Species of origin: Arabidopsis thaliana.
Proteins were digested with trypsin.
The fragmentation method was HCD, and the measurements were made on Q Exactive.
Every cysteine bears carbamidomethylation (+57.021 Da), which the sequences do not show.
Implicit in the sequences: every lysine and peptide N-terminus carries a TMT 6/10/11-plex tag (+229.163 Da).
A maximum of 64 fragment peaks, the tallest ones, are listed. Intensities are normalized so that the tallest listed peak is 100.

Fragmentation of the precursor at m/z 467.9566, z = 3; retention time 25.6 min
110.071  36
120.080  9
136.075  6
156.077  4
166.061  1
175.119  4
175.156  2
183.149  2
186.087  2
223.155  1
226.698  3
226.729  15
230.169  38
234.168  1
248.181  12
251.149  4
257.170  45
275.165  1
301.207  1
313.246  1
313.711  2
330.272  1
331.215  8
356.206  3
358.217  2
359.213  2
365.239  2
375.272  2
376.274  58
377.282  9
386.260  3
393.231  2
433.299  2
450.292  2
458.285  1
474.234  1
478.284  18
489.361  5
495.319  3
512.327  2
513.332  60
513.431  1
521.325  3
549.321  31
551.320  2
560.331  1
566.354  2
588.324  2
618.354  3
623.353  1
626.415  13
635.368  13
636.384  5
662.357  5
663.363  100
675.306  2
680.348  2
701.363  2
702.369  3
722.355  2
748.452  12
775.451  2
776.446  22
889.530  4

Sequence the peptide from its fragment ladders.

The precursor m/z of 467.9566 at charge 3+ translates to a neutral mass of 1400.848 Da.

The y-ion series, read from the C-terminus, with a start of 19.018 (water plus a proton):
y1 376.274: +357.256 = K(+229.16)
y2 513.332: +137.058 = H
y3 626.415: +113.083 = L/I
MH+ exceeds the last y ion by 775.44, corresponding to residues not identified by this step

b ladder from the N-terminus, baseline proton = 1.007:
b1 331.215: +330.208 = T with the terminal +229.16
b2 478.284: +147.069 = F
b3 549.321: +71.037 = A
b4 663.363: +114.042 = N
b5 776.446: +113.083 = L/I
b6 889.530: +113.084 = L/I
From: last b ion; to: whole peptide (MH+ - H2O); difference: 494.31 = perhaps H + K(+229.16) (order unknown)

Spectrum assigned to TFANILHK (calc. 1400.855 Da). The ladders do not distinguish L from I.

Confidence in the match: 99%
Peak labels: 110.071 -> immonium H, 120.080 -> immonium F, 186.087 -> int(AN), 223.155 -> int(LH-CO), 230.169 -> cleaved tag, 251.149 -> int(LH), 257.170 -> y2++, 313.711 -> y3++, 331.215 -> b1+, 376.274 -> y1+, 377.282 -> y1+ isotope, 450.292 -> a2+, 478.284 -> b2+, 495.319 -> y2-H2O+, 513.332 -> y2+, 521.325 -> a3+, 549.321 -> b3+, 626.415 -> y3+, 635.368 -> a4+, 663.363 -> b4+, 748.452 -> a5+, 776.446 -> b5+, 889.530 -> b6+